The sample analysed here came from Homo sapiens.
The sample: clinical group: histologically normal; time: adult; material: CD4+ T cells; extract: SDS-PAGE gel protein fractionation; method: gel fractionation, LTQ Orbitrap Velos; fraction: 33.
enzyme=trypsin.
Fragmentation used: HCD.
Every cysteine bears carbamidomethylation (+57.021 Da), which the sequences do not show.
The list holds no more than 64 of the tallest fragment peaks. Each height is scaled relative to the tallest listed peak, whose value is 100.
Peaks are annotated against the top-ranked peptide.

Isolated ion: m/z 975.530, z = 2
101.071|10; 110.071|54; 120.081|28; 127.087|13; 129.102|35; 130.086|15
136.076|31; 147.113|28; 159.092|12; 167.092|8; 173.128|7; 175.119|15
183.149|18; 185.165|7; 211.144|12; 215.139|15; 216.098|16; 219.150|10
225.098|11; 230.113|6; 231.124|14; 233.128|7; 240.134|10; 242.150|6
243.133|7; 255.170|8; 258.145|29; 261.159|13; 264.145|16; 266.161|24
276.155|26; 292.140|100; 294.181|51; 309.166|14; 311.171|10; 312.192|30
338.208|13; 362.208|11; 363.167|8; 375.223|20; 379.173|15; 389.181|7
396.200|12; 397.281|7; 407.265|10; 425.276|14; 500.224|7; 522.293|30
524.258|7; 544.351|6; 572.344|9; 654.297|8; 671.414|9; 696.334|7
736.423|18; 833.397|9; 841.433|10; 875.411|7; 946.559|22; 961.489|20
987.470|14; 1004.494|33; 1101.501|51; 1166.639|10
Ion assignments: y1 +K 147.11, y2 +E 276.16, y3 +V 375.22, y4 +F 522.29, y6 +TL 736.42, y8 +PI 946.56, y10 +GY 1166.64, b2 +(carb)-KH 309.17, b3 +S 396.20, b4 +Q 524.26, b7 +FIG 841.43, b8 +Y 1004.49, y1-H2O 129.10, y1-NH3 130.09, y2-H2O 258.15, b2-NH3 292.14, b3-NH3 379.17, b5-NH3 654.30, b8-NH3 987.47, internal PI-CO 183.15, internal PI 211.14, internal IT 215.14, internal SQ 216.10, internal HS 225.10, internal FI 261.16, internal PIT-H2O 294.18, internal PIT 312.19, internal TLF 362.21, internal SQF 363.17, internal PITL 425.28, internal HSQF 500.22, internal PITLF 572.34, internal PITLFV 671.41, Q immonium 101.07, H immonium 110.07, F immonium 120.08, Y immonium 136.08
Ranking:
1. (carb)-KHSQFIGYPITLFVEK, 95%
Monoisotopic mass: 1949.0411 Da | Observed mass: 1949.045 Da | Order taken from the database: K1-H2, F5-I6, P9-I10, T11-L12